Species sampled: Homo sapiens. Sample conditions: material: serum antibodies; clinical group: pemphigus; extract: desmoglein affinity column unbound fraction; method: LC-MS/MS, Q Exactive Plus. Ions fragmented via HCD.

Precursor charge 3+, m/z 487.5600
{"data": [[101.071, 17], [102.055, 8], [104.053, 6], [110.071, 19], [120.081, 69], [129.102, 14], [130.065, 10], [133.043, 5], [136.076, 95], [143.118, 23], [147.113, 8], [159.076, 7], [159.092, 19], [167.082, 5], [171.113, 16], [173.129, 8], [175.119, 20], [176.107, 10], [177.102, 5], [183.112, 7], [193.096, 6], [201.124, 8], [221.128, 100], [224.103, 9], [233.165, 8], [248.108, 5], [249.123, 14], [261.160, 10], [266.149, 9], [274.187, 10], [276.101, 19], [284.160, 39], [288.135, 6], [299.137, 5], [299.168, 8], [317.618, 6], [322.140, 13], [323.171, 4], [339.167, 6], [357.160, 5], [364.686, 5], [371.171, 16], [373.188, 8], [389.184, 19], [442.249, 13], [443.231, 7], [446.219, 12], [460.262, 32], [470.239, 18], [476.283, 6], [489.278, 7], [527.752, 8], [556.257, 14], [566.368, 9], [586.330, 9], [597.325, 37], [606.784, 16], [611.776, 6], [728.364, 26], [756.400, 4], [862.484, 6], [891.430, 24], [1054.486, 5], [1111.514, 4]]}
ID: TFTGYYMHWVR (prob. 0.90)
PTMs: none; Calculated mass: 1459.6707 Da; Precursor error: -8.6 ppm; Protein match: Immunoglobulin heavy variable 1-2 (IGHV1-2, P23083); Residues: 47-57; Measured neutral mass: 1459.658 Da; Stretches of unproven order: T1-F2
Ion assignments:
  104.053 immonium M
  110.071 immonium H
  120.081 immonium F
  136.076 immonium Y
  159.076 internal-TG
  159.092 immonium W
  175.119 y1
  221.128 a2
  249.123 b2
  274.187 y2
  299.168 y4++
  322.140 internal-TGY
  364.686 y5++
  389.184 b4-H2O
  446.219 y6++
  460.262 y3
  527.752 y7++
  556.257 y8++
  597.325 y4
  606.784 y9++
  728.364 y5
  891.430 y6
  1054.486 y7
  1111.514 y8